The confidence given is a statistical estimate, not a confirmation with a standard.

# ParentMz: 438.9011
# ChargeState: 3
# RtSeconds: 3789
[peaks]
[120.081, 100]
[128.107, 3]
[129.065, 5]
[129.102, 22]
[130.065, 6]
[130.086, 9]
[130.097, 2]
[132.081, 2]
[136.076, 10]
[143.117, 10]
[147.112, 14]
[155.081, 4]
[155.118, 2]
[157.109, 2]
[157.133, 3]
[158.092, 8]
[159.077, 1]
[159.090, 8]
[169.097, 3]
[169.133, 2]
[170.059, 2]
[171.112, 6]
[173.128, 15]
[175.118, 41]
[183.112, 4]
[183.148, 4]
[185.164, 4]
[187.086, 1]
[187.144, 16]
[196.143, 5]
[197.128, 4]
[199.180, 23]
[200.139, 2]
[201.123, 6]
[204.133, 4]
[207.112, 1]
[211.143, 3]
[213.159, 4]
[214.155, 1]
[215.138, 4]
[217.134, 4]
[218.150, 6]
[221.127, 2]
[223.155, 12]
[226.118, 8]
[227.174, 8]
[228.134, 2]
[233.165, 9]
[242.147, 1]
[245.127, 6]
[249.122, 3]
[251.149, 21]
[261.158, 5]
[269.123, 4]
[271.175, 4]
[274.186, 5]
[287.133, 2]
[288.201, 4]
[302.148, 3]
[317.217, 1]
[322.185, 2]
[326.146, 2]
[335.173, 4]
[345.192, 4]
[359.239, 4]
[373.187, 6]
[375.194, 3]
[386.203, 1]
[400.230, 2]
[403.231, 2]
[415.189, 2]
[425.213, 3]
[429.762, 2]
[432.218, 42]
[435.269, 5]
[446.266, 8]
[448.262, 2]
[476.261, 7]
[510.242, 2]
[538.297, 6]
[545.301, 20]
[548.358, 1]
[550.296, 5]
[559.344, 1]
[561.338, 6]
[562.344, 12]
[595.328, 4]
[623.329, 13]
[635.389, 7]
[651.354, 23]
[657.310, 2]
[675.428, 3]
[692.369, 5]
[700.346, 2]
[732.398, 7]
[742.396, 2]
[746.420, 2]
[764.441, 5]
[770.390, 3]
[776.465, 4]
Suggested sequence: HLPGAFFLGAER (prob. 99%)
Mods: none | Formula: C62H91N17O15 | Mass error: -5.0 ppm | Intensity explained: 43% | Bonds covered: 7 of 11 | Protein: Zinc finger CCHC domain-containing protein 3 (Zcchc3, Q8BPK2) | Protein's organism: Mus musculus | Precursor neutral mass: 1313.681 Da
Interpreted peaks:
- immonium F, 120.08
- y1-H2O, 157.11
- y1-NH3, 158.09
- y1, 175.12
- a2, 223.16
- internal-PGA, 226.12
- internal-LGA, 242.15
- b2, 251.15
- y2-NH3, 287.13
- internal-PGAF, 373.19
- y3, 375.19
- y4-NH3, 415.19
- y4, 432.22
- a5, 448.26
- b5, 476.26
- y5, 545.30
- a6, 595.33
- b6, 623.33
- y6, 692.37
- a7, 742.40
- b7, 770.39

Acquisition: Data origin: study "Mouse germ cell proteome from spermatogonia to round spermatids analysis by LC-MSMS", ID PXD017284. Origin (species): Mus musculus. Experimental condition: material: male germ cells; fraction: fraction 5. Proteolytic enzyme: trypsin. How were the spectra acquired? On Q Exactive HF, using HCD.